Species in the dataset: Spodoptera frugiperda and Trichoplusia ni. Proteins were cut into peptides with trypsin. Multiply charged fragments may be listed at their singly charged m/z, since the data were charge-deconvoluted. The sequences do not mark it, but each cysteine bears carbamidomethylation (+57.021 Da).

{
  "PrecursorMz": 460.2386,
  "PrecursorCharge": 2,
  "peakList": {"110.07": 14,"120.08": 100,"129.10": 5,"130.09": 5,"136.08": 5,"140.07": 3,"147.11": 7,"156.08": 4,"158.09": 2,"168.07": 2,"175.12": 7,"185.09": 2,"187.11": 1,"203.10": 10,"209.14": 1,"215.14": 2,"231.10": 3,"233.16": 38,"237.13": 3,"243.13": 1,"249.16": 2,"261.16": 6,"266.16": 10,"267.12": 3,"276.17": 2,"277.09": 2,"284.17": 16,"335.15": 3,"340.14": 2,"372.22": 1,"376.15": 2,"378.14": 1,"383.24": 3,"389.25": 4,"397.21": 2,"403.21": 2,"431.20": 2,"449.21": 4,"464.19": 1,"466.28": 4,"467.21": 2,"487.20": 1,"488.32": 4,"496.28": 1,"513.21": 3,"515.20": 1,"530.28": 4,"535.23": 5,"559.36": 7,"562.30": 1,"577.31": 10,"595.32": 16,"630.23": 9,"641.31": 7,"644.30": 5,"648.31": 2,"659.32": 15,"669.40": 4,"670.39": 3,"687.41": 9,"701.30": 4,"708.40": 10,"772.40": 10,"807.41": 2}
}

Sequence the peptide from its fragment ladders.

The precursor has m/z 460.2386 and charge 2+, which gives a neutral mass of 918.463 Da.

Series: y; read from: C-terminus; start: water plus a proton (19.018):
y1 147.11: +128.09 = K
y2 284.17: +137.06 = H
y3 383.24: +99.07 = V
y4 530.28: +147.04 = M(+15.99)
y5 659.32: +129.04 = E
y6 772.40: +113.08 = L/I
MH+ minus the last y ion: 147.07 = F

For the matched peptide, FLEM(+15.99)VHK, the calculated mass is 918.463 Da. The masses do not tell L from I, so that choice is not read from the ladders.

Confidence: 0.99
Fragment ions: {"imm H": 110.07, "imm F": 120.08, "y1-H2O+": 129.10, "y1-NH3+": 130.09, "y1+": 147.11, "VH-CO internal": 209.14, "LE-CO internal": 215.14, "a2+": 233.16, "VH internal": 237.13, "LE internal": 243.13, "b2+": 261.16, "y2-H2O+": 266.16, "EM(+15.99) internal": 277.09, "y2+": 284.17, "EM(+15.99)V internal": 376.15, "y3+": 383.24, "y4-CH4SO+": 466.28, "EM(+15.99)VH internal": 513.21, "y4+": 530.28, "y5-CH4SO+": 595.32, "y5-H2O+": 641.31, "y5+": 659.32, "y6-CH4SO+": 708.40, "y6+": 772.40}